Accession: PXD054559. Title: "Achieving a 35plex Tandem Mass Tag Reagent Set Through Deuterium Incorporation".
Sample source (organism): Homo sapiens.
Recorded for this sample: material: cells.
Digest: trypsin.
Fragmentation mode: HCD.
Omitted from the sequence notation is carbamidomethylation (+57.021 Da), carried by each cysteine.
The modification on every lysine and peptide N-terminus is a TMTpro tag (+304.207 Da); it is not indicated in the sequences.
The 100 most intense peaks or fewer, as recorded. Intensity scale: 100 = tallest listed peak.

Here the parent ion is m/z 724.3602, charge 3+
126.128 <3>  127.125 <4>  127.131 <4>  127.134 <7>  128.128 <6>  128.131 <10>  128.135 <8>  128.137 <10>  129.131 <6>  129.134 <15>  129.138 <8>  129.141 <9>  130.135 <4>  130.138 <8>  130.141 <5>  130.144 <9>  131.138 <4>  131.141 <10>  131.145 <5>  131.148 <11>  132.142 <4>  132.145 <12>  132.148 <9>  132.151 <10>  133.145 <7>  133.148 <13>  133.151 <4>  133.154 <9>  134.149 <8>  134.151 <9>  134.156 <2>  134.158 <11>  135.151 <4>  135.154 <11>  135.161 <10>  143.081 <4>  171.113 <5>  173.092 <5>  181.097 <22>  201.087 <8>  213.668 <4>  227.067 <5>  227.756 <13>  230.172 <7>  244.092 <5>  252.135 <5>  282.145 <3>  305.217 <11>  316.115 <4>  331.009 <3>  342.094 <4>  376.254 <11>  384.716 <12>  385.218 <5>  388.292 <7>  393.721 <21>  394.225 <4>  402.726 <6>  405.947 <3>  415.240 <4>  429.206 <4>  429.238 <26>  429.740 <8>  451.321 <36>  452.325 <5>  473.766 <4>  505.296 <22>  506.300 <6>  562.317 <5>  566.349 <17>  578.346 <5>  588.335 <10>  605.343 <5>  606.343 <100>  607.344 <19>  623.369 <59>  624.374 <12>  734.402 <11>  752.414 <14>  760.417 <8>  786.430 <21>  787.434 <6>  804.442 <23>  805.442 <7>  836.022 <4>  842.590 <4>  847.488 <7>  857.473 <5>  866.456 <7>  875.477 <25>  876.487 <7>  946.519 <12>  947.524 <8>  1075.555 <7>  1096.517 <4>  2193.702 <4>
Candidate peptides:
1. AETPTAAEDDNEGDK 99%
Modified residues: only the fixed ones | Molecular formula: C77[13C]14H145N19[15N]4O37 | Theoretical neutral mass: 2170.0523 Da | Backbone bonds with an ion: 12 of 14 | Precursor neutral mass: 2170.059 Da
Peaks accounted for: 451.321 y1+ | 566.349 y2+ | 623.369 y3+ | 752.414 y4+ | 866.456 y5+ | 1096.517 y7+ | 376.254 b1+ | 505.296 b2+ | 606.343 b3+ | 804.442 b5+ | 875.477 b6+ | 946.519 b7+ | 1075.555 b8+ | 734.402 y4-H2O+ | 588.335 b3-H2O+ | 786.430 b5-H2O+ | 857.473 b6-H2O+ | 578.346 a3+ | 847.488 a6+ | 143.081 int. AA | 173.092 int. TA | 201.087 int. AE | 244.092 int. NE | 316.115 int. AED | 305.217 whole tag | 126.128 tag reporter | 127.125 tag reporter | 127.131 tag reporter | 127.134 tag reporter | 128.128 tag reporter | 128.131 tag reporter | 128.135 tag reporter | 128.137 tag reporter | 129.131 tag reporter | 129.134 tag reporter | 129.138 tag reporter | 129.141 tag reporter | 130.135 tag reporter | 130.138 tag reporter | 130.141 tag reporter | 130.144 tag reporter | 131.138 tag reporter | 131.141 tag reporter | 131.145 tag reporter | 131.148 tag reporter | 132.142 tag reporter | 132.145 tag reporter | 132.148 tag reporter | 132.151 tag reporter | 133.145 tag reporter | 133.148 tag reporter | 133.151 tag reporter | 133.154 tag reporter | 134.149 tag reporter | 134.151 tag reporter | 134.156 tag reporter | 134.158 tag reporter | 135.151 tag reporter | 135.154 tag reporter | 135.161 tag reporter | 452.325 y1+ isotope | 506.300 b2+ isotope | 607.344 b3+ isotope | 624.374 y3+ isotope | 787.434 b5-H2O+ isotope | 805.442 b5+ isotope | 876.487 b6+ isotope | 947.524 b7+ isotope